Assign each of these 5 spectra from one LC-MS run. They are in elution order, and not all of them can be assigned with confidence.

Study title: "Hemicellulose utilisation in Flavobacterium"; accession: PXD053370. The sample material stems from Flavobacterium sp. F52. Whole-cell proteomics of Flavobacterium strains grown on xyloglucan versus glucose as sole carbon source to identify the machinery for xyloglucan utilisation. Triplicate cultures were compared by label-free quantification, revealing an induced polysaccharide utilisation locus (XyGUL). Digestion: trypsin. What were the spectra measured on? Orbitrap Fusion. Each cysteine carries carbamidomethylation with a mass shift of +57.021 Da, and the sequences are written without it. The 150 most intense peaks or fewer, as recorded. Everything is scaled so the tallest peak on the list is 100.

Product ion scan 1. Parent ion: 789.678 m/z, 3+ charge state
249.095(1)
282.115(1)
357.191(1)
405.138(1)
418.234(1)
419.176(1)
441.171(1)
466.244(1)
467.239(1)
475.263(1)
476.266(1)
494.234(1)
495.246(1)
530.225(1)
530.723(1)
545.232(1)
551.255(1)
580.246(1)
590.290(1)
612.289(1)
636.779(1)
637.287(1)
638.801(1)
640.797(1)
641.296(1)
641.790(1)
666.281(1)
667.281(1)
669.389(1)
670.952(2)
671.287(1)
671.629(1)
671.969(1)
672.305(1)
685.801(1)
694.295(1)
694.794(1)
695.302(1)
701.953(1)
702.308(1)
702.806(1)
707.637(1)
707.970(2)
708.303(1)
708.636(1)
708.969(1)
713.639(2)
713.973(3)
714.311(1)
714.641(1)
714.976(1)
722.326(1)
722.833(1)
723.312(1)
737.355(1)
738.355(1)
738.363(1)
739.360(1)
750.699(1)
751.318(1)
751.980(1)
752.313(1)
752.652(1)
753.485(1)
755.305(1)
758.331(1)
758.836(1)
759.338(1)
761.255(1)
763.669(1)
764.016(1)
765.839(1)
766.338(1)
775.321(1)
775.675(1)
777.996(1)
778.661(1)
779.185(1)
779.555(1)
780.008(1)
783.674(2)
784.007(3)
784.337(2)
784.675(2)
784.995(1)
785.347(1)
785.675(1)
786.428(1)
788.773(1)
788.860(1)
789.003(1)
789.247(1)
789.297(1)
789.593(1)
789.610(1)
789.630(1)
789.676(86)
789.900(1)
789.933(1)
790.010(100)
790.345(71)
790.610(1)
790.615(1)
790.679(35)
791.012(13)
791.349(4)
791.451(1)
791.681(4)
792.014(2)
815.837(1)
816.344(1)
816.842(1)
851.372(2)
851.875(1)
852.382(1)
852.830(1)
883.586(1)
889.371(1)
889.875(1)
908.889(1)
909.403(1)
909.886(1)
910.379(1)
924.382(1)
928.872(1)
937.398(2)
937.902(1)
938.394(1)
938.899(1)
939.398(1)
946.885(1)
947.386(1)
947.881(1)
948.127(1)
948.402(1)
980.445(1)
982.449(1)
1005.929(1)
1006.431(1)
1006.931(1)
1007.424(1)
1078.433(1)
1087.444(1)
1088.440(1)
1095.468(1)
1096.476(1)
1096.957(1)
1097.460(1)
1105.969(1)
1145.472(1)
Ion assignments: y4 418.23, y5 +G 475.26, y6 +D 590.29, y7 +F 737.36, y9 +QD 980.45, y10 +D 1095.47, y11^2+ +K 612.29, y12^2+ +G 640.80, y13^2+ +Y 722.33, y14^2+ +S 765.84, y16^2+ +GN 851.37, y17^2+ +N(deam) 908.89, y18^2+ +G 937.40, y19^2+ +H 1005.93, y19^3+ 670.95, y20^3+ +Q 713.64, y21^3+ +D 751.98, b4 494.23, b5 +G 551.26, b6 +N(deam) 666.28, b7 +G 723.31, b8^2+ +N 419.18, b9 +S 924.38, b10 +Y 1087.44, b12^2+ +GK 636.78, b13^2+ +D 694.30, b14^2+ +Q 758.33, b15^2+ +D 815.84, b16^2+ +F 889.37, b17^2+ +D 946.89, b21^2+ 1096.96, y10-NH3 1078.43, parent-H2O^3+ 783.67, parent^3+ 789.68, y5 iso1 476.27, y12^2+ iso1 641.30, b6 iso1 667.28, y19^3+ iso1 671.29, b13^2+ iso1 694.79, b13^2+ iso2 695.30, y20^3+ iso1 713.97, y20^3+ iso2 714.31, y20^3+ iso3 714.64, y13^2+ iso1 722.83, y7 iso1 738.36, y7 iso1 738.36, y7 iso2 739.36, y21^3+ iso1 752.31, y21^3+ iso2 752.65, b14^2+ iso1 758.84, b14^2+ iso2 759.34, y14^2+ iso1 766.34, parent-H2O^3+ iso1 784.01, parent-H2O^3+ iso2 784.34, parent-H2O^3+ iso3 784.68, parent^3+ iso1 790.01, parent^3+ iso2 790.35, parent^3+ iso3 790.68, b15^2+ iso1 816.34, b15^2+ iso2 816.84, y16^2+ iso1 851.88, y16^2+ iso2 852.38, b16^2+ iso1 889.88, y18^2+ iso1 937.90, b17^2+ iso1 947.39, b17^2+ iso2 947.88, y19^2+ iso1 1006.43, y19^2+ iso2 1006.93, y19^2+ iso3 1007.42, b10 iso1 1088.44, y10 iso1 1096.48, b21^2+ iso1 1097.46
Sequence: LDQHGN(deam)GNSYGKDQDFDGGSVR 0.99
Share of listed intensity explained: 89%
Measured neutral mass: 2366.012 Da
Residues whose order the peaks leave open: G19-V21

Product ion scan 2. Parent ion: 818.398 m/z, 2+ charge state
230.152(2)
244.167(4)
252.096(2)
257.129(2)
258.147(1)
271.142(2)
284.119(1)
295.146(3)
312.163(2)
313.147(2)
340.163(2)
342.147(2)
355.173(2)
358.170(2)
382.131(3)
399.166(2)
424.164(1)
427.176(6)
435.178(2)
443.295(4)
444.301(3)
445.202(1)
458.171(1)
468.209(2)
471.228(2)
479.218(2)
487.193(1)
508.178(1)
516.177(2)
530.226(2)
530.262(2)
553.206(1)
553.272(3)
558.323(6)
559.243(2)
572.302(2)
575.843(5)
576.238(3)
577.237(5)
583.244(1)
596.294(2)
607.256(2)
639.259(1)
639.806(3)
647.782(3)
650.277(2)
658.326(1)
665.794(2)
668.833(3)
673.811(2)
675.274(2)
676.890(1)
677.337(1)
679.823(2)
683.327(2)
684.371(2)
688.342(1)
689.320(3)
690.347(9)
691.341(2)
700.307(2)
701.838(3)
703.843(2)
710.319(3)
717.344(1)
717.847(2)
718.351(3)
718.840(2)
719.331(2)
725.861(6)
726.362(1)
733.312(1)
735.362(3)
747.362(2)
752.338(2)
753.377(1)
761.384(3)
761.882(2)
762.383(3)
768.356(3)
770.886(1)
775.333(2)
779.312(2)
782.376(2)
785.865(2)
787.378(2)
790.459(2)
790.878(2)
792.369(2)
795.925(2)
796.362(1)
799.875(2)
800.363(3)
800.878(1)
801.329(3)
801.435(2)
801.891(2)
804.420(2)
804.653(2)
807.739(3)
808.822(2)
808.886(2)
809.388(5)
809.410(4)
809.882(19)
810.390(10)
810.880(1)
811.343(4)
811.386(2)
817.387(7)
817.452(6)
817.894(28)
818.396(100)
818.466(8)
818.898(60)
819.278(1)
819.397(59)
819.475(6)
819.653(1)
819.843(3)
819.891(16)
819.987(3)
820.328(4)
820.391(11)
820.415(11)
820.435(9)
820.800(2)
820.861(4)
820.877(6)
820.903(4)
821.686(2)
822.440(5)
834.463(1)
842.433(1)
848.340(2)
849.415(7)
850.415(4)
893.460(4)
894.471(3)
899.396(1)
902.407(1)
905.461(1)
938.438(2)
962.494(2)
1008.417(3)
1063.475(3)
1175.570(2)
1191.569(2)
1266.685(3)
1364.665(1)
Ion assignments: y2 +PK 244.17, y5 +VND 572.30, y6 +Y 735.36, y7 +N 849.42, y9 +RW 1191.57, y9^2+ 596.29, y10^2+ +S 639.81, y12^2+ +IN 753.38, b8 1063.48, y6-H2O 717.34, y6-NH3 718.35, b4-NH3 427.18, parent-H2O^2+ 808.89, parent-NH3^2+ 809.39, parent^2+ 817.89, parent^2+ iso1 818.40, parent^2+ iso2 818.90, parent^2+ iso3 819.40, y7 iso1 850.42
Sequence: EINSRWNYVNDPK picked at isotope +1 0.30
Measured neutral mass: 1634.781 Da (M+1 peak)

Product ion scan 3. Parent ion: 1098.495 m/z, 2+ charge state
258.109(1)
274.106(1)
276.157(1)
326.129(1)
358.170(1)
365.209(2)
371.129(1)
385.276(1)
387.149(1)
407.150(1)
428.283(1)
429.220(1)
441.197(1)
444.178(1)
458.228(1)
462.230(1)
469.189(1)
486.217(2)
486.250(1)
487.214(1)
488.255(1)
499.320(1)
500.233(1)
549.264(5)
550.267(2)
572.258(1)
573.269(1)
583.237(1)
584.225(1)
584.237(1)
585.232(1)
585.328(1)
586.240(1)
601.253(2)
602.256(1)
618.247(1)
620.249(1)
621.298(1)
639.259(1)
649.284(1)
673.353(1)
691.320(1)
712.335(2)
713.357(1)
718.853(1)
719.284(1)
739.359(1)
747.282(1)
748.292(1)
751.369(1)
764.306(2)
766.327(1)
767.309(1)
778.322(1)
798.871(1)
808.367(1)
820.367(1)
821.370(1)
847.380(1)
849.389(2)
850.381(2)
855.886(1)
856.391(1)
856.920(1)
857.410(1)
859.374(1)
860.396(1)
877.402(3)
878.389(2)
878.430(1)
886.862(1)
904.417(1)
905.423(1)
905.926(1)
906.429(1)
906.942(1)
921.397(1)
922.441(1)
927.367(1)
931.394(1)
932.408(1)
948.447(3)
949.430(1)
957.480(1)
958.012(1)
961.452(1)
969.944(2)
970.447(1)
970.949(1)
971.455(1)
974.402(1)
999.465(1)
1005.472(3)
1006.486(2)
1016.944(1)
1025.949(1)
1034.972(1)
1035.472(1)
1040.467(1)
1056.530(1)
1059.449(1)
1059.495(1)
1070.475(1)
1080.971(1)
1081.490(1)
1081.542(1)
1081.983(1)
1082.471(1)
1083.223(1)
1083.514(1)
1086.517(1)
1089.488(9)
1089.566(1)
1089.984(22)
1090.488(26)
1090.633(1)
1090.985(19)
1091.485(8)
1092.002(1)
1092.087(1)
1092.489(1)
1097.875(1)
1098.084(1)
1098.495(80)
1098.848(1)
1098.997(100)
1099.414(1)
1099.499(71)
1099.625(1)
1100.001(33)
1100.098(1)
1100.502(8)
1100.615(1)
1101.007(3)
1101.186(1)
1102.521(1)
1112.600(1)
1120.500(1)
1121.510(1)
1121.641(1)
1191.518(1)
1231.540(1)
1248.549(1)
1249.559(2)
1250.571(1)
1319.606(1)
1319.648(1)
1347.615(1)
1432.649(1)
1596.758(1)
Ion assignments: y2 +EK 276.16, y3 +W 462.23, y4 +S 549.26, y5 +Y 712.34, y6 +H 849.39, y8 +GV 1005.47, y9 +N(deam) 1120.50, y11 +AQ 1319.61, y14^2+ +DYL 855.89, y15^2+ +V 905.42, y16^2+ +E 969.94, b2 +QE 258.11, b3 +E 387.15, b4 +V 486.22, b5 +D 601.25, b6 +Y 764.31, b7 +L 877.40, b8 +A 948.45, b10 +QN(deam) 1191.52, b11 +G 1248.55, b12 +V 1347.62, y10-NH3 1231.54, y14-NH3^2+ 847.38, y16-NH3^2+ 961.45, y17-NH3^2+ 1025.95, b4-NH3 469.19, b5-H2O 583.24, b5-NH3 584.23, b6-NH3 747.28, b7-H2O 859.37, b8-NH3 931.39, b9-NH3 1059.45, b17-NH3^2+ 1016.94, parent-H2O^2+ 1089.49, parent-NH3^2+ 1089.98, parent^2+ 1098.50, y4 iso1 550.27, b5-H2O iso1 584.24, b5-NH3 iso1 585.23, b5 iso1 602.26, b6-NH3 iso1 748.29, y14^2+ iso1 856.39, y15^2+ iso1 905.93, y15^2+ iso2 906.43, y16^2+ iso1 970.45, y16^2+ iso2 970.95, parent-NH3^2+ iso1 1090.49, parent-NH3^2+ iso2 1090.99, parent-NH3^2+ iso3 1091.49, parent^2+ iso1 1099.00, parent^2+ iso2 1099.50, parent^2+ iso3 1100.00, y9 iso1 1121.51
Sequence: QEEVDYLAQN(deam)GVHYSWEK 0.99
Share of listed intensity explained: 86%
Measured neutral mass: 2194.975 Da
Residues whose order the peaks leave open: Q1-E2, E17-K18

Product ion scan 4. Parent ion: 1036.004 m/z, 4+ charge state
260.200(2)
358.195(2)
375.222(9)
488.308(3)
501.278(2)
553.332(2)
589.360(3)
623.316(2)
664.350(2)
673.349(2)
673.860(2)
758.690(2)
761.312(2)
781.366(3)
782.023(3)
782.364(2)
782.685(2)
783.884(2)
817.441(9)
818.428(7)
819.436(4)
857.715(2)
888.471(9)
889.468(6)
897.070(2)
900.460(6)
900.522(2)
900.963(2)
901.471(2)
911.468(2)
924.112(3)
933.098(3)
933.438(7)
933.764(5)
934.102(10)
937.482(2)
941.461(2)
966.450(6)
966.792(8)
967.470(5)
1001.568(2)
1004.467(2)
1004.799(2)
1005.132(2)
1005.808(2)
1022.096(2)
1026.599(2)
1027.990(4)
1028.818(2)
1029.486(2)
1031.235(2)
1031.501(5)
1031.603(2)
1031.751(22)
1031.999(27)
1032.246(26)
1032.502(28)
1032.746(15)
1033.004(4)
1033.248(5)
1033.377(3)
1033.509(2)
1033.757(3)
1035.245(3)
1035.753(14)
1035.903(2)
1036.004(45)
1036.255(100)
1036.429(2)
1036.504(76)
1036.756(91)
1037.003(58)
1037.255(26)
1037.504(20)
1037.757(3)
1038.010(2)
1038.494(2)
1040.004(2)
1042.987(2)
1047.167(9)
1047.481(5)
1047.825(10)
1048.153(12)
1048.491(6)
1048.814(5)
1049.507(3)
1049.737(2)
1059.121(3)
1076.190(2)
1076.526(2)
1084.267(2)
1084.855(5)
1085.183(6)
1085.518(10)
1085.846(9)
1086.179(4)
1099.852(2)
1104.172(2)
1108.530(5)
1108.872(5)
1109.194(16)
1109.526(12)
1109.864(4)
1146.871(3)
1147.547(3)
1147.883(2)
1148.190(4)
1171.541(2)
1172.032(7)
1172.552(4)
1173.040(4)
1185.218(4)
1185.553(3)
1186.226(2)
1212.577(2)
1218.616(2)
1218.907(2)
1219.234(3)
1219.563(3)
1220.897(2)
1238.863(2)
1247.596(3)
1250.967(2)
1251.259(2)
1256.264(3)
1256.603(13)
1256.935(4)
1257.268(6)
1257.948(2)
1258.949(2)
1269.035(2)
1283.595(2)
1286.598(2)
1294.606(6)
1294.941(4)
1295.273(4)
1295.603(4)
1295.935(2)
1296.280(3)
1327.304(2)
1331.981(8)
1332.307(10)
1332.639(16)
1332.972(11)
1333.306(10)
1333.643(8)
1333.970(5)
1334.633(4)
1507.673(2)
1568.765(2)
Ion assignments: y2 +IK 260.20, y3 +D 375.22, y4 +L 488.31, y5 +T 589.36, y7 +NN 817.44, y8 +A 888.47, y9 +L 1001.57, y9^2+ 501.28, y11^2+ +N(deam)E 623.32, y16^2+ 900.46, b17^2+ 1042.99, b19^2+ +WA 1171.54, b19^3+ 781.37, b23^3+ 933.10, b25^3+ +VN(deam) 1004.47, b26^3+ +E 1047.48, b29^3+ +LAN 1146.87, b32^3+ +NTL 1256.26, b33^3+ +D 1294.61, y3-NH3 358.20, parent-H2O^4+ 1031.50, parent-NH3^4+ 1031.75, parent^4+ 1036.00, y8 iso1 889.47, y16^2+ iso1 900.96, y16^2+ iso2 901.47, b23^3+ iso1 933.44, b23^3+ iso2 933.76, b23^3+ iso3 934.10, b25^3+ iso1 1004.80, b25^3+ iso2 1005.13, parent-NH3^4+ iso1 1032.00, parent-NH3^4+ iso2 1032.25, parent-NH3^4+ iso3 1032.50, parent^4+ iso1 1036.26, parent^4+ iso2 1036.50, parent^4+ iso3 1036.76, b26^3+ iso1 1047.83, b26^3+ iso2 1048.15, b26^3+ iso3 1048.49, b33^3+ iso1 1294.94, b33^3+ iso2 1295.27, b33^3+ iso3 1295.60
Sequence: TLRPYDDKGNLEYYQNNWAPMNIVN(deam)ELANNTLDIK 0.40 / TLRPYDDKGNLEYYQNNWAPMN(deam)IVNELANNTLDIK 0.35
Positional isomers that this scan does not fully resolve.
Measured neutral mass: 4139.987 Da

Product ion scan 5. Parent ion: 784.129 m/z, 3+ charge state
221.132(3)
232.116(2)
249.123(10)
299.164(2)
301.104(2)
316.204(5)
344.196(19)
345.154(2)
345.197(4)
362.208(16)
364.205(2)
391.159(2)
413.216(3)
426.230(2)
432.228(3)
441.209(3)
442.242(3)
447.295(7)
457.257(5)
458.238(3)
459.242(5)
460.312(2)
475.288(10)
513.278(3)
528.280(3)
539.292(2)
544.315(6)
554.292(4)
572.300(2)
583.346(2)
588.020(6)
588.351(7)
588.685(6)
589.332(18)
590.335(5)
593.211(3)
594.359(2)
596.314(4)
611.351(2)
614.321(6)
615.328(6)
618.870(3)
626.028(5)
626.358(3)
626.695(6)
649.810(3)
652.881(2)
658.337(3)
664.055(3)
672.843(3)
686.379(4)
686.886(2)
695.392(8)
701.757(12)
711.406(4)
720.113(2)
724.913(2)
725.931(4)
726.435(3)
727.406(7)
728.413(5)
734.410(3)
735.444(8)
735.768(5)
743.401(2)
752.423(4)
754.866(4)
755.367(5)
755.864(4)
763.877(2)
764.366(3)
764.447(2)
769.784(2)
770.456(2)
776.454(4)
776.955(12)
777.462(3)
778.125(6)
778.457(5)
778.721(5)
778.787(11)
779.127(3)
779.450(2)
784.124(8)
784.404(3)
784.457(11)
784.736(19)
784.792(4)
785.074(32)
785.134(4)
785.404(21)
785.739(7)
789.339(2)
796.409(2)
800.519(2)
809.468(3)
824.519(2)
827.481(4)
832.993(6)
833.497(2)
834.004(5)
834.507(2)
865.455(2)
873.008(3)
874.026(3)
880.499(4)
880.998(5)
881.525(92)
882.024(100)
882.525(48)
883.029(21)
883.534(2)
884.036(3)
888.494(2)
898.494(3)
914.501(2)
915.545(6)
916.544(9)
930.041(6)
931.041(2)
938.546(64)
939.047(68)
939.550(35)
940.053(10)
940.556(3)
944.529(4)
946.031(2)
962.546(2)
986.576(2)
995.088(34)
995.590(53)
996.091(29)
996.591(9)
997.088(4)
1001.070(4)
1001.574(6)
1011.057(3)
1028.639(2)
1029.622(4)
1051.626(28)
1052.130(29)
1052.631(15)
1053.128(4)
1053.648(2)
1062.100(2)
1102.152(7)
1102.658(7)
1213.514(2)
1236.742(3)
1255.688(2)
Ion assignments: y4 460.31, y7 +NIL 800.52, y8 +N(deam) 915.55, y9 +I 1028.64, y10^2+ +H 583.35, y11 +A 1236.74, y11^2+ 618.87, y13^2+ +TI 725.93, y14^2+ +T 776.45, y15^2+ +L 832.99, y16^2+ +P 881.53, y17^2+ +N 938.55, y18^2+ +L 995.09, y19^2+ +I 1051.63, y20^2+ +T 1102.15, b2 +FT 249.12, b3 +I 362.21, b4 +L 475.29, b5 +N 589.33, b6 +P 686.38, b9 +LTT 1001.57, b17^2+ 946.03, y16-NH3^2+ 873.01, y17-NH3^2+ 930.04, y18-NH3^2+ 986.58, b3-H2O 344.20, b5-NH3 572.30, b16-H2O^2+ 880.50, a2 221.13, a4 447.30, parent-H2O^3+ 778.13, parent^3+ 784.12, int. NPLT 426.23, b3-H2O iso1 345.20, b5 iso1 590.34, y13^2+ iso1 726.44, parent-H2O^3+ iso1 778.46, parent-H2O^3+ iso2 778.79, parent-H2O^3+ iso3 779.13, parent^3+ iso1 784.46, parent^3+ iso2 784.79, y15^2+ iso1 833.50, b16-H2O^2+ iso1 881.00, y16^2+ iso1 882.02, y16^2+ iso2 882.53, y16^2+ iso3 883.03, y17^2+ iso1 939.05, y17^2+ iso2 939.55, y17^2+ iso3 940.05, y18^2+ iso1 995.59, y18^2+ iso2 996.09, y18^2+ iso3 996.59, y19^2+ iso1 1052.13, y19^2+ iso2 1052.63, y19^2+ iso3 1053.13, y20^2+ iso1 1102.66
Sequence: FTILNPLTTIAHIN(deam)NILSIIK 0.90 / FTILNPLTTIAHINN(deam)ILSIIK 0.05
Positional isomers that this scan does not fully resolve.
Share of listed intensity explained: 68%
Measured neutral mass: 2349.365 Da
Residues whose order the peaks leave open: N15-L17, S18-K21